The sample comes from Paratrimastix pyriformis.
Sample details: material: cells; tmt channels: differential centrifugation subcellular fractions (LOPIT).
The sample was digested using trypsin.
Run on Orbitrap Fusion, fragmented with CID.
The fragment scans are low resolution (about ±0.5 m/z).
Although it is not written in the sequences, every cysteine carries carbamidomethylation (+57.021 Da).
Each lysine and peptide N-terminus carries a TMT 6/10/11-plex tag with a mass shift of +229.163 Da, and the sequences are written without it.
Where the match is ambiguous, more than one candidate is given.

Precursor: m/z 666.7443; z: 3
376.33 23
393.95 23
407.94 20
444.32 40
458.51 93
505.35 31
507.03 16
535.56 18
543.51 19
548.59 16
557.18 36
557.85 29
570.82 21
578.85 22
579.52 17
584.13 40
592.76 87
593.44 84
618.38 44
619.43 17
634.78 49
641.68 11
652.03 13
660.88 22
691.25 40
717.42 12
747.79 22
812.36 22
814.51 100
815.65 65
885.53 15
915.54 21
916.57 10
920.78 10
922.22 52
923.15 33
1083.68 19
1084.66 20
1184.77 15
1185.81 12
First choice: KAQEPTAPVLEK
Conf.: 99%
Lower-ranked matches: nothing close
Chemical formula: C82[13C]12H159N18[15N]3O25
Precursor error: -0.9 ppm
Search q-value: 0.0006
Organism: Paratrimastix pyriformis
Order not shown by the fragments: K1-Q3
Fragment assignments: 376.33 (y1 +K), 505.35 (y2 +E), 618.38 (y3 +L), 717.42 (y4 +V), 814.51 (y5 +P), 407.94 (y5++), 885.53 (y6 +A), 1083.68 (y8 +PT), 393.95 (b3++ +KAQ), 915.54 (b4 +E), 458.51 (b4++), 507.03 (b5++ +P), 557.18 (b6++ +T), 1184.77 (b7 +A), 592.76 (b7++), 641.68 (b8++ +P), 691.25 (b9++ +V), 747.79 (b10++ +L), 812.36 (b11++ +E), 660.88 (precursor-H2O+++), 619.43 (y3 iso1), 815.65 (y5 iso1), 916.57 (b4 iso1), 1185.81 (b7 iso1)